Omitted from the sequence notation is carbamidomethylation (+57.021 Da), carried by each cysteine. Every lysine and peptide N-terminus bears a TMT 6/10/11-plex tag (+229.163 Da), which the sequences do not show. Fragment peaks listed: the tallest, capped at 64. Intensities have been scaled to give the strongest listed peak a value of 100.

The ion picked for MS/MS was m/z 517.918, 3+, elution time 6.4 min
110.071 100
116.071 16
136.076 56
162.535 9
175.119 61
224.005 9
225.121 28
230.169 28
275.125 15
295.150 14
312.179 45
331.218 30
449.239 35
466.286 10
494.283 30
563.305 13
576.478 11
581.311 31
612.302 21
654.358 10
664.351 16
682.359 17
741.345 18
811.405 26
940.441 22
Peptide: TYSTEEYHHR
Confidence: 0.99
Theoretical neutral mass: 1550.7317 Da
Share of listed intensity explained: 92%
Backbone bonds with an ion: 9 of 9
Protein: Pro-cathepsin H (CTSH, P09668)
Residues: 45-54
Protein's organism: Homo sapiens
Labelled peaks: immonium H (110.07); immonium Y (136.08); y1 (175.12); y3^2 (225.12); intact tag (230.17); int(HH) (275.13); y2-17 (295.15); y2 (312.18); b1 (331.22); y3 (449.24); a2 (466.29); b2 (494.28); b3-18 (563.31); b3 (581.31); y4 (612.30); b4-18 (664.35); b4 (682.36); y5 (741.35); b5 (811.41); b6 (940.44)

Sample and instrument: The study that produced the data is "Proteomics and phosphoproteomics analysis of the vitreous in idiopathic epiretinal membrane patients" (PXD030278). The sample is from Homo sapiens. Sample conditions: material: vitreous humor. Proteins were cut into peptides with trypsin. MS instrument: Orbitrap Exploris 480 | fragmentation: HCD.